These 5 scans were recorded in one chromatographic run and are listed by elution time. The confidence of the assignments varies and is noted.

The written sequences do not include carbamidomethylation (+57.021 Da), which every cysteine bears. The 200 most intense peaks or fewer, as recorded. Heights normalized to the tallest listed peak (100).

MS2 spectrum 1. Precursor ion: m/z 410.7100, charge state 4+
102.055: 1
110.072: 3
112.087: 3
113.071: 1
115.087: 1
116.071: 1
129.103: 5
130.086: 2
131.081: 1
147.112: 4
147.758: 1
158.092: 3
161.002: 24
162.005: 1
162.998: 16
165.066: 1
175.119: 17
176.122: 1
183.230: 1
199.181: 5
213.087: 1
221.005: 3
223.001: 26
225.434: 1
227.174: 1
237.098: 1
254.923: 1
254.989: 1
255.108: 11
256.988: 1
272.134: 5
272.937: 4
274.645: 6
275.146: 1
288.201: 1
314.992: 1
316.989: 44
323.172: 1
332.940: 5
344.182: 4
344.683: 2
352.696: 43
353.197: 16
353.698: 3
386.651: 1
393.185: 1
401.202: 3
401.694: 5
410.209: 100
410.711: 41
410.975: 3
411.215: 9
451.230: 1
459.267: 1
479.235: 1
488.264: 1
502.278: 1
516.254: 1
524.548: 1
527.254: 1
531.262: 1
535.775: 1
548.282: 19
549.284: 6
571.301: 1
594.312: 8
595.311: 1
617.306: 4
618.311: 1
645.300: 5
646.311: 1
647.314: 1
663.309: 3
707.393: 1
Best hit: no peptide assigned

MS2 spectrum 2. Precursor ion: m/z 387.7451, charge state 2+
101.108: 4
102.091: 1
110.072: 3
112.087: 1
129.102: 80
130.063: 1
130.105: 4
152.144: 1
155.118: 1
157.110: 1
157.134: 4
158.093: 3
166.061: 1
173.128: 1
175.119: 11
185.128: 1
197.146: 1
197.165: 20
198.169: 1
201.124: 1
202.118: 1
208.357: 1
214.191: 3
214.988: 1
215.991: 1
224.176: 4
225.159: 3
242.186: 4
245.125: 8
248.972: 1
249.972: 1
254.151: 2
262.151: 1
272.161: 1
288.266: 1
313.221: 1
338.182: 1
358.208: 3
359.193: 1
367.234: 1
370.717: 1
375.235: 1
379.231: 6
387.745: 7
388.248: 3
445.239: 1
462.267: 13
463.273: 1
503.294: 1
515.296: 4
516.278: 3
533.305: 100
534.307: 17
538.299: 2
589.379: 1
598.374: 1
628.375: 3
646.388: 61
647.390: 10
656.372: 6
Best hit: KIASLSR, probability 0.90
PTMs: none | Stretches of unproven order: none
Peak annotations: 175.119 y(1), 262.151 y(2), 375.235 y(3), 462.267 y(4), 533.305 y(5), 646.388 y(6), 242.186 b(2), 313.221 b(3), 157.110 y(1)-H2O, 158.093 y(1)-NH3, 245.125 y(2)-NH3, 358.208 y(3)-NH3, 445.239 y(4)-NH3, 515.296 y(5)-H2O, 516.278 y(5)-NH3, 628.375 y(6)-H2O, 224.176 b(2)-H2O, 225.159 b(2)-NH3, 101.108 a(1), 214.191 a(2), 379.231 precursor-NH3^2, 387.745 precursor^2, 157.134 internal-IA-CO, 173.128 internal-SL-CO, 185.128 internal-IA, 201.124 internal-SL, 254.151 internal-IAS-H2O, 272.161 internal-IAS, 359.193 internal-ASLS, 112.087 R-NH3 immonium, 388.248 precursor^2 M+1, 463.273 y(4) M+1, 534.307 y(5) M+1, 647.390 y(6) M+1

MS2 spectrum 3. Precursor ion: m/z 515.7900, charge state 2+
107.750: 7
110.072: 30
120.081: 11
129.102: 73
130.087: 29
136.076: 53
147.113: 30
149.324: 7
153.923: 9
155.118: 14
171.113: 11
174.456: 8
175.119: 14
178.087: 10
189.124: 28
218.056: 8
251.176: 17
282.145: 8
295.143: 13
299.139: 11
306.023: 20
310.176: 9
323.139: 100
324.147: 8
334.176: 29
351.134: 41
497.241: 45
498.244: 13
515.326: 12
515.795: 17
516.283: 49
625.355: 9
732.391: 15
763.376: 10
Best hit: unknown

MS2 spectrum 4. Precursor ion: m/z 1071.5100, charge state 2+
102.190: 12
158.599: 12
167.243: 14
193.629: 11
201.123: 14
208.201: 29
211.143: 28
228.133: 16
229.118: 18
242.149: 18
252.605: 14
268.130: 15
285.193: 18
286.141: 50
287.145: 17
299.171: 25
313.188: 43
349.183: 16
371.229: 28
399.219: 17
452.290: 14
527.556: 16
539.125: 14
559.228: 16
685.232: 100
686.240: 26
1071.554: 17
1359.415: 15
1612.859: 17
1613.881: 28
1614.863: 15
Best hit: none found

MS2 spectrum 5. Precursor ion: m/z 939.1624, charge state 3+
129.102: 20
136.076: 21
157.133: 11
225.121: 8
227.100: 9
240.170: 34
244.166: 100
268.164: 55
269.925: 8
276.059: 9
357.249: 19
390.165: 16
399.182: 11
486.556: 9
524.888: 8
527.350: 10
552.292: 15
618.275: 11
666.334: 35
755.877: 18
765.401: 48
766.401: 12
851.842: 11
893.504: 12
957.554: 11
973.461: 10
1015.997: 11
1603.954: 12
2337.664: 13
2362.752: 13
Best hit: none found

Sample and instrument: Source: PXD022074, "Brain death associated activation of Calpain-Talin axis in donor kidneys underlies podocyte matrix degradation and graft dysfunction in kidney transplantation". Source organism: Homo sapiens. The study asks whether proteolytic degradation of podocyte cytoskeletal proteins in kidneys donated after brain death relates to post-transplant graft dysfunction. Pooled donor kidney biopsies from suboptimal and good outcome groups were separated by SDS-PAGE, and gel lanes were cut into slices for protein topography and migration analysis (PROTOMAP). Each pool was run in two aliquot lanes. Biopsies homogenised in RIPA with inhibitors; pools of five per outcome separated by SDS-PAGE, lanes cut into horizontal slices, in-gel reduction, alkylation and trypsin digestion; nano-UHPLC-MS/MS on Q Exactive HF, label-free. Proteolysis: trypsin. Acquisition was done on Q Exactive HF.